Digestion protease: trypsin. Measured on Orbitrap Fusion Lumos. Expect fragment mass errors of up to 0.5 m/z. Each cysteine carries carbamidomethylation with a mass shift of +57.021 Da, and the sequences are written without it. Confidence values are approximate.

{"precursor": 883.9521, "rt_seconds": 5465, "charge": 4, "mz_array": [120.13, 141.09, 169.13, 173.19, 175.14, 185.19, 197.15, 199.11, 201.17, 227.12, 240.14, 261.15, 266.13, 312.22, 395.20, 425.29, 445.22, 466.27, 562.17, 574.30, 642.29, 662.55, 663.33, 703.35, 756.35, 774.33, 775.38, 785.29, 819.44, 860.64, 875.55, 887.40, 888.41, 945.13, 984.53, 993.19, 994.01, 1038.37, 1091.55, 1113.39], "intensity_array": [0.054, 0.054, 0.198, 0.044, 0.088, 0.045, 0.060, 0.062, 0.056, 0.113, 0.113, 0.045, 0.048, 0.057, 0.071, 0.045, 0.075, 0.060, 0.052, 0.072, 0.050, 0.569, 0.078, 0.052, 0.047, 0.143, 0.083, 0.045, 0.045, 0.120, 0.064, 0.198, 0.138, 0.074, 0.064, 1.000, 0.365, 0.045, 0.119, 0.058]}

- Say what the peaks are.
  y1 +R = 175.14, y2 +H = 312.22, y3 +L = 425.29, y6 +QEH = 819.44, y14^2+ = 860.64, y17^2+ +PPA = 993.19, y17^3+ = 662.55, y19^2+ +PV = 1091.55, b2 +PT = 199.11, b4 +FV = 445.22, b5 +E = 574.30, b6 +E = 703.35, b7 +A = 774.33, b8 +L = 887.40, b9 +P = 984.53, b7-H2O = 756.35, F immonium = 120.13, b7 13C = 775.38, b8 13C = 888.41

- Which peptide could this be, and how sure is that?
  1. PTFVEEALPEPAAPVPPAPQTFAEQVQEHLHR (99%)

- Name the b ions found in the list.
  b2, b4, b5, b6, b7, b8 and b9.